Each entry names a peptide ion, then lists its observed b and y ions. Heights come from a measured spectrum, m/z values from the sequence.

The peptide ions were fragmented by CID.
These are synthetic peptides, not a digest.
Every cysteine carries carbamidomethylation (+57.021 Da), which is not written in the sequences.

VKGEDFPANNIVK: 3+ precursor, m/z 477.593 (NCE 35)
1) 147.113 [1] (y1)
2) 228.171 [1] (b2)
3) 246.181 [1] (y2)
4) 329.698 [5] (y6(2+))
5) 338.669 [19] (b6(2+))
6) 378.224 [100] (y7(2+))
7) 387.195 [9] (b7(2+))
8) 414.235 [2] (b4)
9) 422.714 [8] (b8(2+))
10) 451.758 [5] (y8(2+))
11) 529.262 [4] (b5)
12) 536.757 [8] (b10(2+))
13) 587.351 [9] (y5)
14) 593.299 [4] (b11(2+))
15) 602.304 [20] (y11(2+))
16) 642.833 [10] (b12(2+))
17) 658.388 [19] (y6)
18) 666.351 [3] (y12(2+))
19) 676.330 [34] (b6)
20) 755.441 [19] (y7)

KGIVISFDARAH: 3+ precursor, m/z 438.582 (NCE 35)
1) 156.077 [10] (y1)
2) 186.124 [2] (b2)
3) 227.630 [77] (y4(2+))
4) 285.143 [12] (y5(2+))
5) 299.208 [4] (b3)
6) 299.700 [2] (b6(2+))
7) 358.677 [23] (y6(2+))
8) 373.234 [3] (b7(2+))
9) 383.215 [9] (y3)
10) 398.276 [9] (b4)
11) 402.193 [13] (y7(2+))
12) 430.747 [16] (b8(2+))
13) 454.252 [16] (y4)
14) 458.735 [13] (y8(2+))
15) 466.266 [2] (b9(2+))
16) 508.270 [12] (y9(2+))
17) 511.360 [12] (b5)
18) 544.317 [7] (b10(2+))
19) 564.812 [7] (y10(2+))
20) 569.279 [26] (y5)
21) 579.835 [33] (b11(2+))
22) 593.322 [100] (y11(2+))
23) 598.392 [12] (b6)
24) 716.347 [10] (y6)
25) 745.461 [3] (b7)
26) 803.379 [11] (y7)
27) 860.488 [23] (b8)
28) 916.464 [3] (y8)

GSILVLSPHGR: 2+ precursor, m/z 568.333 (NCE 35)
1) 175.119 [2] (y1)
2) 232.140 [3] (y2)
3) 258.145 [12] (b3)
4) 333.688 [2] (y6(2+))
5) 369.199 [3] (y3)
6) 371.229 [19] (b4)
7) 383.222 [4] (y7(2+))
8) 439.764 [26] (y8(2+))
9) 452.766 [26] (b9(2+))
10) 466.252 [58] (y4)
11) 470.297 [27] (b5)
12) 481.277 [1] (b10(2+))
13) 496.306 [10] (y9(2+))
14) 539.822 [17] (y10(2+))
15) 553.284 [96] (y5)
16) 583.381 [8] (b6)
17) 666.368 [100] (y6)
18) 670.413 [13] (b7)
19) 765.437 [55] (y7)
20) 767.466 [2] (b8)
21) 878.521 [11] (y8)
22) 904.525 [5] (b9)
23) 961.547 [3] (b10)

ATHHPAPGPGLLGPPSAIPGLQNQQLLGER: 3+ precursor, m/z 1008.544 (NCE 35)
1) 361.183 [2] (y3)
2) 447.210 [1] (b4)
3) 474.267 [2] (y4)
4) 575.312 [1] (b12(2+))
5) 587.351 [3] (y5)
6) 615.300 [3] (b6)
7) 652.349 [1] (b14(2+))
8) 676.868 [39] (y12(2+))
9) 715.410 [2] (y6)
10) 733.410 [5] (y13(2+))
11) 744.391 [1] (b16(2+))
12) 779.910 [20] (b17(2+))
13) 836.452 [100] (b18(2+))
14) 843.468 [2] (y7)
15) 884.978 [4] (b19(2+))
16) 909.497 [20] (y17(2+))
17) 913.489 [3] (b20(2+))
18) 938.008 [10] (y18(2+))
19) 957.511 [5] (y8)
20) 970.031 [8] (b21(2+))
21) 994.550 [2] (y19(2+))
22) 1034.060 [3] (b22(2+))
23) 1036.532 [3] (b11)
24) 1085.570 [5] (y9)
25) 1091.082 [2] (b23(2+))
26) 1149.616 [10] (b12)
27) 1155.111 [1] (b24(2+))
28) 1198.654 [1] (y10)
29) 1205.166 [10] (y24(2+))
30) 1206.638 [14] (b13)
31) 1219.140 [3] (b25(2+))
32) 1255.675 [3] (y11)
33) 1275.682 [4] (b26(2+))
34) 1289.211 [4] (y26(2+))
35) 1332.224 [9] (b27(2+))
36) 1352.728 [68] (y12)
37) 1360.735 [1] (b28(2+))
38) 1425.256 [3] (b29(2+))
39) 1426.270 [2] (y28(2+))
40) 1465.812 [4] (y13)
41) 1558.812 [1] (b17)
42) 1671.897 [14] (b18)

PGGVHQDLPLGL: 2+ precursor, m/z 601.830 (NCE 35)
1) 189.123 [2] (y2)
2) 212.103 [1] (b3)
3) 302.207 [2] (y3)
4) 311.171 [2] (b4)
5) 346.162 [1] (b7(2+))
6) 399.260 [57] (y4)
7) 402.704 [5] (b8(2+))
8) 448.230 [11] (b5)
9) 451.230 [33] (b9(2+))
10) 496.282 [1] (y9(2+))
11) 507.772 [49] (b10(2+))
12) 512.344 [11] (y5)
13) 536.283 [46] (b11(2+))
14) 576.289 [6] (b6)
15) 627.371 [2] (y6)
16) 691.316 [16] (b7)
17) 755.430 [7] (y7)
18) 804.400 [100] (b8)
19) 892.489 [5] (y8)
20) 901.453 [3] (b9)
21) 1014.537 [9] (b10)
22) 1071.558 [5] (b11)

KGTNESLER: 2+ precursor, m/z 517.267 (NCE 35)
1) 175.119 [17] (y1)
2) 186.124 [6] (b2)
3) 201.111 [2] (b4(2+))
4) 287.171 [5] (b3)
5) 304.162 [5] (y2)
6) 374.185 [1] (y6(2+))
7) 401.214 [2] (b4)
8) 417.246 [8] (y3)
9) 424.709 [4] (y7(2+))
10) 453.220 [1] (y8(2+))
11) 504.278 [43] (y4)
12) 530.257 [5] (b5)
13) 617.289 [4] (b6)
14) 633.320 [17] (y5)
15) 730.373 [7] (b7)
16) 747.363 [16] (y6)
17) 848.411 [23] (y7)
18) 859.416 [20] (b8)
19) 905.432 [100] (y8)

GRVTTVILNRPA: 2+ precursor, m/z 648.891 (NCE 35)
1) 187.108 [2] (y2)
2) 214.130 [5] (b2)
3) 313.198 [2] (b3)
4) 342.214 [1] (y6(2+))
5) 343.209 [3] (y3)
6) 364.227 [2] (b7(2+))
7) 414.246 [2] (b4)
8) 420.769 [1] (b8(2+))
9) 442.272 [1] (y8(2+))
10) 457.252 [9] (y4)
11) 477.790 [2] (b9(2+))
12) 515.294 [5] (b5)
13) 542.330 [16] (y10(2+))
14) 555.841 [100] (b10(2+))
15) 570.336 [24] (y5)
16) 604.367 [8] (b11(2+))
17) 614.362 [18] (b6)
18) 620.380 [9] (y11(2+))
19) 683.420 [29] (y6)
20) 727.446 [33] (b7)
21) 782.488 [18] (y7)
22) 840.530 [21] (b8)
23) 883.536 [19] (y8)
24) 954.573 [15] (b9)
25) 984.584 [22] (y9)
26) 1083.652 [28] (y10)

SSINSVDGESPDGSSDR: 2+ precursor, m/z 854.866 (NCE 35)
1) 290.146 [3] (y2)
2) 377.178 [5] (y3)
3) 402.198 [3] (b4)
4) 464.210 [3] (y4)
5) 489.230 [3] (b5)
6) 521.231 [15] (y5)
7) 588.299 [10] (b6)
8) 636.258 [4] (y6)
9) 703.326 [23] (b7)
10) 711.292 [12] (y14(2+))
11) 733.311 [71] (y7)
12) 760.347 [3] (b8)
13) 811.350 [3] (y16(2+))
14) 820.343 [100] (y8)
15) 889.390 [18] (b9)
16) 949.386 [10] (y9)
17) 976.422 [21] (b10)
18) 1006.407 [51] (y10)
19) 1121.434 [85] (y11)
20) 1188.501 [9] (b12)
21) 1220.503 [15] (y12)
22) 1245.523 [4] (b13)
23) 1307.535 [18] (y13)
24) 1332.555 [4] (b14)
25) 1419.587 [2] (b15)
26) 1421.578 [7] (y14)
27) 1534.662 [5] (y15)

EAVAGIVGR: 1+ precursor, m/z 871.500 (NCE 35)
1) 300.155 [4] (b3)
2) 331.209 [3] (y3)
3) 371.193 [6] (b4)
4) 428.214 [9] (b5)
5) 444.293 [3] (y4)
6) 501.314 [10] (y5)
7) 541.298 [26] (b6)
8) 572.352 [9] (y6)
9) 640.366 [7] (b7)
10) 671.420 [6] (y7)
11) 697.388 [2] (b8)
12) 742.457 [100] (y8)

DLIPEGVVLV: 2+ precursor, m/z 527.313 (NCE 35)
1) 229.118 [24] (b2)
2) 231.170 [7] (y2)
3) 330.239 [10] (y3)
4) 342.202 [43] (b3)
5) 429.307 [2] (y4)
6) 439.255 [1] (b4)
7) 486.329 [3] (y5)
8) 568.298 [2] (b5)
9) 615.371 [1] (y6)
10) 625.319 [1] (b6)
11) 712.424 [100] (y7)
12) 724.388 [21] (b7)
13) 823.456 [22] (b8)
14) 825.508 [3] (y8)
15) 936.540 [25] (b9)

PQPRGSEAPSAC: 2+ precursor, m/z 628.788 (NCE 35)
1) 179.048 [3] (y1)
2) 226.119 [14] (b2)
3) 250.086 [3] (y2)
4) 337.118 [5] (y3)
5) 434.170 [64] (y4)
6) 460.733 [10] (b9(2+))
7) 479.272 [2] (b4)
8) 504.249 [17] (b10(2+))
9) 505.208 [14] (y5)
10) 516.232 [8] (y10(2+))
11) 539.767 [58] (b11(2+))
12) 580.262 [23] (y11(2+))
13) 752.369 [31] (b7)
14) 778.304 [3] (y8)
15) 823.406 [100] (b8)
16) 920.458 [5] (b9)
17) 1007.490 [6] (b10)
18) 1031.458 [89] (y10)
19) 1078.528 [31] (b11)

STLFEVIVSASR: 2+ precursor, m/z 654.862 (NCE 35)
1) 262.151 [16] (y2)
2) 302.171 [3] (b3)
3) 333.188 [45] (y3)
4) 420.220 [100] (y4)
5) 430.745 [2] (y8(2+))
6) 449.239 [8] (b4)
7) 504.280 [3] (y9(2+))
8) 519.289 [60] (y5)
9) 560.822 [17] (y10(2+))
10) 578.282 [14] (b5)
11) 611.346 [15] (y11(2+))
12) 632.373 [66] (y6)
13) 677.350 [21] (b6)
14) 731.441 [32] (y7)
15) 790.435 [32] (b7)
16) 860.484 [31] (y8)
17) 889.503 [56] (b8)
18) 976.535 [41] (b9)
19) 1007.552 [25] (y9)
20) 1047.572 [10] (b10)
21) 1120.636 [8] (y10)
22) 1134.604 [6] (b11)

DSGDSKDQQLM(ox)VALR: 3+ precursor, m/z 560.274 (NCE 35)
1) 175.119 [5] (y1)
2) 203.066 [7] (b2)
3) 229.658 [1] (y4(2+))
4) 260.088 [2] (b3)
5) 288.203 [6] (y2)
6) 303.176 [4] (y5(2+))
7) 353.138 [12] (b7(2+))
8) 359.240 [24] (y3)
9) 375.115 [6] (b4)
10) 417.167 [2] (b8(2+))
11) 423.747 [4] (y7(2+))
12) 458.309 [23] (y4)
13) 462.147 [3] (b5)
14) 481.197 [13] (b9(2+))
15) 487.776 [4] (y8(2+))
16) 537.739 [25] (b10(2+))
17) 545.290 [5] (y9(2+))
18) 590.242 [2] (b6)
19) 605.344 [41] (y5)
20) 609.337 [9] (y10(2+))
21) 611.256 [15] (b11(2+))
22) 652.853 [33] (y11(2+))
23) 660.790 [11] (b12(2+))
24) 696.309 [10] (b13(2+))
25) 705.269 [2] (b7)
26) 710.367 [17] (y12(2+))
27) 718.428 [17] (y6)
28) 738.877 [100] (y13(2+))
29) 752.851 [3] (b14(2+))
30) 782.393 [2] (y14(2+))
31) 833.327 [3] (b8)
32) 846.487 [3] (y7)
33) 961.386 [7] (b9)
34) 1074.470 [2] (b10)

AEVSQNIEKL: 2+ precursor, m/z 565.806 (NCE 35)
1) 201.087 [34] (b2)
2) 260.197 [44] (y2)
3) 300.155 [22] (b3)
4) 387.187 [7] (b4)
5) 389.239 [36] (y3)
6) 416.232 [2] (y7(2+))
7) 465.766 [43] (y8(2+))
8) 500.259 [73] (b9(2+))
9) 502.324 [13] (y4)
10) 515.246 [15] (b5)
11) 530.288 [6] (y9(2+))
12) 616.366 [16] (y5)
13) 629.289 [11] (b6)
14) 742.373 [40] (b7)
15) 744.425 [14] (y6)
16) 831.457 [74] (y7)
17) 871.416 [100] (b8)
18) 930.525 [56] (y8)
19) 999.511 [25] (b9)